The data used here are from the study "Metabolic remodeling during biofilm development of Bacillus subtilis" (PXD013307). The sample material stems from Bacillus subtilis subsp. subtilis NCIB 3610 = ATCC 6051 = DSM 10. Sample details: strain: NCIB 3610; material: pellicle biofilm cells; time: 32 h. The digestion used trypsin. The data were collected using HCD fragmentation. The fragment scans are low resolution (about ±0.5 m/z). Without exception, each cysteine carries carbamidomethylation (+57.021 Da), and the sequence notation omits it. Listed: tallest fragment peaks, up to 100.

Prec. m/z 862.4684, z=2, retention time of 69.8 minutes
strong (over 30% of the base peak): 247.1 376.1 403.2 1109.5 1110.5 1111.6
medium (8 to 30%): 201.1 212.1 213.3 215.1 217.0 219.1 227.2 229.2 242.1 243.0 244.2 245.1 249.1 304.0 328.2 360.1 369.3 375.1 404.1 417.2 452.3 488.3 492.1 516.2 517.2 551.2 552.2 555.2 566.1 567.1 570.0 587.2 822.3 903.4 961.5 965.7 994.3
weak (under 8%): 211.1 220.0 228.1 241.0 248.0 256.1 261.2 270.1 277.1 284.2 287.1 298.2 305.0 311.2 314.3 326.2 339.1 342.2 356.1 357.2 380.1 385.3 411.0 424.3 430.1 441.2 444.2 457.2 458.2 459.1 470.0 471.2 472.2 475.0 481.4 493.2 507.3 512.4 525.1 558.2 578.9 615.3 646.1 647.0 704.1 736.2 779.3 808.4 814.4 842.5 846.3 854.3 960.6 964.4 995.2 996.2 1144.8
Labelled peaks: 566.1 y4, 842.5 y6, 1109.5 y9, 555.2 y9^2+, 247.1 b2, 304.0 b3, 403.2 b4, 516.2 b5, 615.3 b6, 219.1 a2, 375.1 a4, 587.2 a6, 404.1 b4 isotope
Matches:
1) M[Oxidation]VGVLVPGLFEPFFR (confidence 99%)
Mods: oxidation on M1
Molecular formula: C84H126N18O19S
Monoisotopic mass: 1722.9167 Da
Explained intensity: 23%
Bonds covered: 7 of 14
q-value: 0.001
Source protein: Quercetin 2,3-dioxygenase (qdoI, P42106)
Location: 286-300
Organism: Bacillus subtilis
Observed mass: 1722.922 Da